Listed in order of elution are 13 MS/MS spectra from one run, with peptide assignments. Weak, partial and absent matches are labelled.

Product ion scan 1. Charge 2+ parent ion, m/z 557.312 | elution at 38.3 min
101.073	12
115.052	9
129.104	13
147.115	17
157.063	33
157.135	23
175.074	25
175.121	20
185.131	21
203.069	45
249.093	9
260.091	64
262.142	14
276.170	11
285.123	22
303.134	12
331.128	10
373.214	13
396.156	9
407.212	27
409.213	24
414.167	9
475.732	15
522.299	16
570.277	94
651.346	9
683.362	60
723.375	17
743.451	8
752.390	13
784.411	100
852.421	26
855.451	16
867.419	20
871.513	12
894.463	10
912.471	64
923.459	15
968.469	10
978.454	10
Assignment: (cam)-ANGAEVLINR [0.40]; alternatively anything else [0.60]
Matched peaks:
101.073	12	a1
115.052	9	?
129.104	13	?
147.115	17	?
157.063	33	?
157.135	23	?
175.074	25	?
175.121	20	y1
185.131	21	?
203.069	45	?
249.093	9	?
260.091	64	?
262.142	14	?
276.170	11	?
285.123	22	?
303.134	12	?
331.128	10	?
373.214	13	?
396.156	9	?
407.212	27	?
409.213	24	?
414.167	9	?
475.732	15	?
522.299	16	?
570.277	94	?
651.346	9	?
683.362	60	?
723.375	17	?
743.451	8	y6
752.390	13	?
784.411	100	?
852.421	26	?
855.451	16	?
867.419	20	?
871.513	12	y8
894.463	10	?
912.471	64	?
923.459	15	?
968.469	10	?
978.454	10	?

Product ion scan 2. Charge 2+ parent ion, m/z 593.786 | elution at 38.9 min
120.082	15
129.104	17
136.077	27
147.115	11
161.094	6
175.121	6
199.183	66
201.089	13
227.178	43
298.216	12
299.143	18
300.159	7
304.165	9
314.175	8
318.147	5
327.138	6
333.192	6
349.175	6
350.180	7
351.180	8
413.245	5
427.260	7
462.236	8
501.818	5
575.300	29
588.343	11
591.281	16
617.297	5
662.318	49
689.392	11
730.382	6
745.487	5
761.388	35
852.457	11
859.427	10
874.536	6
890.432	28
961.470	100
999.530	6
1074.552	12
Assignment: YYELTPDER via the M+1 peak [0.85]; alternatively anything else [0.15]
Species: Leuconostoc gelidum
Matched peaks:
120.082	15	?
129.104	17	?
136.077	27	Imm-Y
147.115	11	?
161.094	6	?
175.121	6	y1
199.183	66	?
201.089	13	?
227.178	43	?
298.216	12	?
299.143	18	a2
300.159	7	?
304.165	9	y2
314.175	8	?
318.147	5	?
327.138	6	b2
333.192	6	?
349.175	6	?
350.180	7	?
351.180	8	?
413.245	5	?
427.260	7	?
462.236	8	?
501.818	5	?
575.300	29	?
588.343	11	?
591.281	16	?
617.297	5	y5
662.318	49	?
689.392	11	?
730.382	6	y6
745.487	5	?
761.388	35	?
852.457	11	?
859.427	10	y7
874.536	6	?
890.432	28	?
961.470	100	?
999.530	6	?
1074.552	12	?

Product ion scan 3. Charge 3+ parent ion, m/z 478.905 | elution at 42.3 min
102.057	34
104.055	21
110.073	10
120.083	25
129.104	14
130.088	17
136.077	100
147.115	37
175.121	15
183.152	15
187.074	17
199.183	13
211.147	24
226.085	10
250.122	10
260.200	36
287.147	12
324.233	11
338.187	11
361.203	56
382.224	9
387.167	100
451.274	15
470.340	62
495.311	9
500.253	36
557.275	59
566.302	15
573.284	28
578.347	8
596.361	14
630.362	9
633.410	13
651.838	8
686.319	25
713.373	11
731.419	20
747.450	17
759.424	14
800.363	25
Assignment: unassigned

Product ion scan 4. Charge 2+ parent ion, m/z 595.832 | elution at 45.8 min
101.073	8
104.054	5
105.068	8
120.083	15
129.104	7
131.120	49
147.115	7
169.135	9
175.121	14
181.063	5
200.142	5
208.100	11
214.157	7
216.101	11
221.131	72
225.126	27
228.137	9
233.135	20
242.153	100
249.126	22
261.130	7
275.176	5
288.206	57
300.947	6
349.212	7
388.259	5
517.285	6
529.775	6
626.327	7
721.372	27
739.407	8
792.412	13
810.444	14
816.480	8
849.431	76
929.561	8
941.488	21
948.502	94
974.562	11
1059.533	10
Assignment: LQVGAGFNDIR via the M+1 peak [0.99]
Species: Leuconostoc gelidum
Matched peaks:
101.073	8	Imm-Q
104.054	5	?
105.068	8	?
120.083	15	Imm-F
129.104	7	?
131.120	49	?
147.115	7	?
169.135	9	?
175.121	14	y1
181.063	5	?
200.142	5	int QV-CO
208.100	11	?
214.157	7	a2
216.101	11	?
221.131	72	?
225.126	27	b2-NH3
228.137	9	int QV
233.135	20	?
242.153	100	b2
249.126	22	?
261.130	7	?
275.176	5	?
288.206	57	y2
300.947	6	?
349.212	7	?
388.259	5	?
517.285	6	y4
529.775	6	y10-H2O^2
626.327	7	?
721.372	27	y6
739.407	8	?
792.412	13	y7
810.444	14	?
816.480	8	?
849.431	76	y8
929.561	8	?
941.488	21	?
948.502	94	y9
974.562	11	?
1059.533	10	y10-NH3

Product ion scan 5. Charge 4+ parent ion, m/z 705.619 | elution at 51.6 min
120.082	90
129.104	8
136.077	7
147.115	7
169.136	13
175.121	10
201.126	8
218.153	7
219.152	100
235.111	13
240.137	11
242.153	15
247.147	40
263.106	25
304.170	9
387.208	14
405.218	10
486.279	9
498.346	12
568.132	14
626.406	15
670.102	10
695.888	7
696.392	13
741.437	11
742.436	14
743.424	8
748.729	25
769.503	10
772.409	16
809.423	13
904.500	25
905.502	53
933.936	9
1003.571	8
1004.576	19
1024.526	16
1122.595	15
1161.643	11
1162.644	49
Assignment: FDIQAPVSEFNRDEWNTPNKVIAK via the M+1 peak [0.90]
Species: Leuconostoc gelidum
Matched peaks:
120.082	90	Imm-F
129.104	8	y1-H2O
136.077	7	?
147.115	7	y1
169.136	13	?
175.121	10	?
201.126	8	y2-NH3
218.153	7	y2
219.152	100	?
235.111	13	a2
240.137	11	?
242.153	15	?
247.147	40	?
263.106	25	b2
304.170	9	?
387.208	14	?
405.218	10	?
486.279	9	?
498.346	12	?
568.132	14	?
626.406	15	?
670.102	10	?
695.888	7	?
696.392	13	?
741.437	11	?
742.436	14	?
743.424	8	?
748.729	25	y19^3
769.503	10	y7
772.409	16	y20^3
809.423	13	?
904.500	25	?
905.502	53	?
933.936	9	?
1003.571	8	?
1004.576	19	?
1024.526	16	y17^2
1122.595	15	y19^2
1161.643	11	?
1162.644	49	?

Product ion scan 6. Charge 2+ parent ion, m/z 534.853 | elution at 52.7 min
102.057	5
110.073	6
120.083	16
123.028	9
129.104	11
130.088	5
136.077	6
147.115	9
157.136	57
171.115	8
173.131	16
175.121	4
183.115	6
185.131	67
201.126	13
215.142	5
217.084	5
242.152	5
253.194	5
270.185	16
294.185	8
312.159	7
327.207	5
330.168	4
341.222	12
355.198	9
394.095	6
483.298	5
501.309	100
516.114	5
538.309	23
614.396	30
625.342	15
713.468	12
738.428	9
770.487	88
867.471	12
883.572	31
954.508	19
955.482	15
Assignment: IAIGVIPSGLK via the M+1 peak [0.99]
Species: Leuconostoc gelidum
Matched peaks:
102.057	5	?
110.073	6	?
120.083	16	?
123.028	9	?
129.104	11	y1-H2O
130.088	5	y1-NH3
136.077	6	?
147.115	9	y1
157.136	57	a2
171.115	8	int IG
173.131	16	?
175.121	4	?
183.115	6	?
185.131	67	b2
201.126	13	?
215.142	5	?
217.084	5	?
242.152	5	y5-H2O^2
253.194	5	?
270.185	16	int IGV
294.185	8	?
312.159	7	?
327.207	5	?
330.168	4	?
341.222	12	int AIGV
355.198	9	?
394.095	6	?
483.298	5	y5-H2O
501.309	100	y5
516.114	5	?
538.309	23	?
614.396	30	y6
625.342	15	?
713.468	12	y7
738.428	9	?
770.487	88	y8
867.471	12	?
883.572	31	y9
954.508	19	?
955.482	15	?

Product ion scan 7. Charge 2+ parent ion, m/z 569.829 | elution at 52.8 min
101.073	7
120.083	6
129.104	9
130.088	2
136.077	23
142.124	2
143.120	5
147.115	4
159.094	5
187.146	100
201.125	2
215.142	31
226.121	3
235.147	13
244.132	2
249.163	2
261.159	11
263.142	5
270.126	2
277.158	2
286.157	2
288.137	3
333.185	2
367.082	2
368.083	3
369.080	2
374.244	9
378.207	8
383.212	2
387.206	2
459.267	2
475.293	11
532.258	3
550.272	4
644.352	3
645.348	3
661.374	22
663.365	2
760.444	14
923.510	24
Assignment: TLYVWTLNK via the M+1 peak [0.99]
Matched peaks:
101.073	7	?
120.083	6	?
129.104	9	y1-H2O
130.088	2	y1-NH3
136.077	23	Imm-Y
142.124	2	?
143.120	5	?
147.115	4	y1
159.094	5	Imm-W
187.146	100	a2
201.125	2	?
215.142	31	b2
226.121	3	?
235.147	13	int YV-CO
244.132	2	y2-NH3
249.163	2	int LY-CO
261.159	11	y2
263.142	5	int YV
270.126	2	int WT-H2O
277.158	2	int LY
286.157	2	int VW
288.137	3	int WT
333.185	2	?
367.082	2	?
368.083	3	?
369.080	2	?
374.244	9	y3
378.207	8	b3
383.212	2	?
387.206	2	int VWT
459.267	2	b4-H2O
475.293	11	y4
532.258	3	?
550.272	4	int YVWT
644.352	3	y5-NH3
645.348	3	b5-H2O
661.374	22	y5
663.365	2	?
760.444	14	y6
923.510	24	y7

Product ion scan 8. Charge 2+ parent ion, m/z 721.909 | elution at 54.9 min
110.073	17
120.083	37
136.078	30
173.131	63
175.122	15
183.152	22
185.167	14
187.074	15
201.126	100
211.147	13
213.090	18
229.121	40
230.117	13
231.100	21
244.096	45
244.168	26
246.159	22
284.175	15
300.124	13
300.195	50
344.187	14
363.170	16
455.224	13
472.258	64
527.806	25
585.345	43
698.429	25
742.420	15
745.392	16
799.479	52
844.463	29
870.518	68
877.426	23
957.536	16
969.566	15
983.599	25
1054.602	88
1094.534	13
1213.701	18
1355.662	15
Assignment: VETELATLLPEAR via the M+1 peak [0.99]
Species: Leuconostoc gelidum
Matched peaks:
110.073	17	?
120.083	37	?
136.078	30	?
173.131	63	?
175.122	15	y1
183.152	22	int LP-CO
185.167	14	?
187.074	15	?
201.126	100	a2
211.147	13	int LP
213.090	18	int ET-H2O
229.121	40	b2
230.117	13	?
231.100	21	int ET
244.096	45	?
244.168	26	?
246.159	22	y2
284.175	15	?
300.124	13	?
300.195	50	?
344.187	14	int TEL
363.170	16	?
455.224	13	?
472.258	64	y4
527.806	25	?
585.345	43	y5
698.429	25	y6
742.420	15	?
745.392	16	?
799.479	52	y7
844.463	29	?
870.518	68	y8
877.426	23	?
957.536	16	?
969.566	15	?
983.599	25	y9
1054.602	88	?
1094.534	13	?
1213.701	18	y11
1355.662	15	?

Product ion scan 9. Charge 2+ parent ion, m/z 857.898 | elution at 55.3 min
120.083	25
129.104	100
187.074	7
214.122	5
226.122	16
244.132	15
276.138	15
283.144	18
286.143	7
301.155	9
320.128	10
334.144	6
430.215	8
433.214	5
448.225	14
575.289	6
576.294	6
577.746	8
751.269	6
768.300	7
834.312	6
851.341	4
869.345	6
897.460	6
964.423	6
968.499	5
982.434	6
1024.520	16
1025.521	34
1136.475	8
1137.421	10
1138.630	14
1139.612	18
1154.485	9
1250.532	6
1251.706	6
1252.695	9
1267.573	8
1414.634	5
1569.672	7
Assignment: QHGDDSGATLGDIFGD(-h2o)K [0.40]; alternatively anything else [0.60]
Matched peaks:
120.083	25	Imm-F
129.104	100	y1-H2O
187.074	7	?
214.122	5	?
226.122	16	y2-H2O
244.132	15	y2
276.138	15	?
283.144	18	y3-H2O
286.143	7	int LGD
301.155	9	y3
320.128	10	?
334.144	6	?
430.215	8	y4-H2O
433.214	5	int GDIF
448.225	14	y4
575.289	6	?
576.294	6	?
577.746	8	b12^2
751.269	6	b8-NH3
768.300	7	b8
834.312	6	?
851.341	4	b9-H2O
869.345	6	b9
897.460	6	?
964.423	6	b10-H2O
968.499	5	?
982.434	6	b10
1024.520	16	?
1025.521	34	?
1136.475	8	b12-H2O
1137.421	10	?
1138.630	14	?
1139.612	18	?
1154.485	9	b12
1250.532	6	?
1251.706	6	?
1252.695	9	?
1267.573	8	b13
1414.634	5	b14
1569.672	7	?

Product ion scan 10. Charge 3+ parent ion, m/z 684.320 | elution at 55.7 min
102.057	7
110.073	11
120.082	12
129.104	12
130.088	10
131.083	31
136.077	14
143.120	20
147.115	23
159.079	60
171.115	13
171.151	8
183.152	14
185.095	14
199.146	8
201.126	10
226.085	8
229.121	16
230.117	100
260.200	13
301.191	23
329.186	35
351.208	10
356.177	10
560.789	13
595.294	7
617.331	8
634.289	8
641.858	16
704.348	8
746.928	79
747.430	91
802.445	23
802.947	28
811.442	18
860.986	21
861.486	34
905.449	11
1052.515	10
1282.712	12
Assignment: ENGEDVFAHFSAIQ(-nh3)GDGFK [0.35]; alternatively anything else [0.65]
Matched peaks:
102.057	7	a1
110.073	11	Imm-H
120.082	12	Imm-F
129.104	12	y1-H2O
130.088	10	y1-NH3
131.083	31	?
136.077	14	?
143.120	20	?
147.115	23	y1
159.079	60	?
171.115	13	?
171.151	8	?
183.152	14	?
185.095	14	?
199.146	8	?
201.126	10	?
226.085	8	b2-H2O
229.121	16	?
230.117	100	?
260.200	13	?
301.191	23	?
329.186	35	?
351.208	10	y3
356.177	10	?
560.789	13	?
595.294	7	y11^2
617.331	8	?
634.289	8	y6
641.858	16	?
704.348	8	y13^2
746.928	79	?
747.430	91	?
802.445	23	?
802.947	28	?
811.442	18	?
860.986	21	?
861.486	34	?
905.449	11	y9
1052.515	10	y10
1282.712	12	?

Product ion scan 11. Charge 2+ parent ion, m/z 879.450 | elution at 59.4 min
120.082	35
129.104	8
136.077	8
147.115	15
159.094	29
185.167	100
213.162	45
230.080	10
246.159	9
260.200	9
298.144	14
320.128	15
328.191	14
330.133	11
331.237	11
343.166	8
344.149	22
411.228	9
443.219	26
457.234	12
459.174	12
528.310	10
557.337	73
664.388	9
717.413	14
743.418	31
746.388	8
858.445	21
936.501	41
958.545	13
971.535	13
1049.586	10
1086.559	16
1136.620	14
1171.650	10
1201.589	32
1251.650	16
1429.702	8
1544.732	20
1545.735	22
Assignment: LVDDLDDLDWPEAIK via the M+1 peak [0.99]
Matched peaks:
120.082	35	?
129.104	8	y1-H2O
136.077	8	?
147.115	15	y1
159.094	29	Imm-W
185.167	100	a2
213.162	45	b2
230.080	10	?
246.159	9	?
260.200	9	y2
298.144	14	int PEA
320.128	15	?
328.191	14	b3
330.133	11	int VDD
331.237	11	y3
343.166	8	?
344.149	22	int DDL
411.228	9	int PEAI
443.219	26	b4
457.234	12	int LDDL
459.174	12	int DDLD
528.310	10	?
557.337	73	y5
664.388	9	?
717.413	14	?
743.418	31	y6
746.388	8	?
858.445	21	y7
936.501	41	?
958.545	13	?
971.535	13	y8
1049.586	10	?
1086.559	16	y9
1136.620	14	?
1171.650	10	?
1201.589	32	y10
1251.650	16	?
1429.702	8	y12
1544.732	20	y13
1545.735	22	y13 13C

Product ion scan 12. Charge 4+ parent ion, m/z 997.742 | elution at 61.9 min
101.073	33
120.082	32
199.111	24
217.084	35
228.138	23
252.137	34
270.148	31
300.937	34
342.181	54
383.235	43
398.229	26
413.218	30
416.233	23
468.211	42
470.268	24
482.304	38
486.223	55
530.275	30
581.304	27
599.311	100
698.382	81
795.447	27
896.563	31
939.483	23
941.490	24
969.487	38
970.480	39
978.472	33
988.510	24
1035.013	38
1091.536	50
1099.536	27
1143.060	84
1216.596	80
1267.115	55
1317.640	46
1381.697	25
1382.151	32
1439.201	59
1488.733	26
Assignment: TDPTALVQNAVDQTTFSEIQQNSHAYWHELWQTK via the M+1 peak [0.80]; alternatively TDPTALVQN(deam)AVDQTTFSEIQQNSHAYWHELWQTK [0.05]; alternatively anything else [0.15]
Species: Leuconostoc gelidum
Matched peaks (top candidate):
101.073	33	Imm-Q
120.082	32	Imm-F
199.111	24	int PT
217.084	35	b2
228.138	23	int VQ
252.137	34	int PTA-H2O
270.148	31	int PTA
300.937	34	?
342.181	54	int VQN
383.235	43	int PTAL
398.229	26	?
413.218	30	int VQNA
416.233	23	?
468.211	42	b5-H2O
470.268	24	?
482.304	38	int PTALV
486.223	55	b5
530.275	30	?
581.304	27	b6-H2O
599.311	100	b6
698.382	81	b7
795.447	27	?
896.563	31	?
939.483	23	?
941.490	24	y7
969.487	38	?
970.480	39	?
978.472	33	y15^2
988.510	24	?
1035.013	38	y16^2
1091.536	50	?
1099.536	27	y17^2
1143.060	84	y18^2
1216.596	80	y19^2
1267.115	55	y20^2
1317.640	46	y21^2
1381.697	25	?
1382.151	32	?
1439.201	59	?
1488.733	26	y24^2

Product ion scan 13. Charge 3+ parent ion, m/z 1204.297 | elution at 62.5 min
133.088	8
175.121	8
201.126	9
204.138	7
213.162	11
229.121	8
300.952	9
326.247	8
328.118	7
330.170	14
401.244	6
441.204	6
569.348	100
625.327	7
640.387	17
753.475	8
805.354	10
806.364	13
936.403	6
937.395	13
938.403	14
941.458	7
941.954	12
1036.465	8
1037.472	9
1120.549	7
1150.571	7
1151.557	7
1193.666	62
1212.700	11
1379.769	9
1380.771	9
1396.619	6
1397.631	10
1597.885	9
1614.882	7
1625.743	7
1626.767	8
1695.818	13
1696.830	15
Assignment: VIIMGQDPYHEVDQAQGLSFSVPDDILAPPSLR via the M+3 peak [0.85]; alternatively anything else [0.15]
Species: Leuconostoc gelidum
Matched peaks:
133.088	8	?
175.121	8	y1
201.126	9	int LS
204.138	7	?
213.162	11	b2
229.121	8	int EV
300.952	9	?
326.247	8	b3
328.118	7	int PDD
330.170	14	?
401.244	6	?
441.204	6	int PDDI
569.348	100	y5
625.327	7	int PDDILA
640.387	17	y6
753.475	8	y7
805.354	10	?
806.364	13	?
936.403	6	?
937.395	13	?
938.403	14	?
941.458	7	b17^2
941.954	12	b17^2 13C
1036.465	8	?
1037.472	9	?
1120.549	7	?
1150.571	7	?
1151.557	7	?
1193.666	62	y11
1212.700	11	?
1379.769	9	y13
1380.771	9	y13 13C
1396.619	6	?
1397.631	10	?
1597.885	9	?
1614.882	7	?
1625.743	7	?
1626.767	8	?
1695.818	13	?
1696.830	15	b15

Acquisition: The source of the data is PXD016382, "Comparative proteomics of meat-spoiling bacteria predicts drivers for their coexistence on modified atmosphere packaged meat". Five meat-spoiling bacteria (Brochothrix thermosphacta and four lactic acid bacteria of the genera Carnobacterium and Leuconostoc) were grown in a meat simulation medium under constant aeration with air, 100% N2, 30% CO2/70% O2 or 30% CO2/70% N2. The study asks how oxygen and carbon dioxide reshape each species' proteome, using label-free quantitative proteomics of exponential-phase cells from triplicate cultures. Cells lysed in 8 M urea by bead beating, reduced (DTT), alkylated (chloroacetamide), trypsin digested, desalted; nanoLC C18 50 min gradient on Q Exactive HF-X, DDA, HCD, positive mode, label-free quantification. Sample details: material: bacterial cells; medium: meat simulation medium; time: exponential growth phase. Proteins were digested with trypsin. Spectra from Q Exactive HF-X, fragmentation method HCD.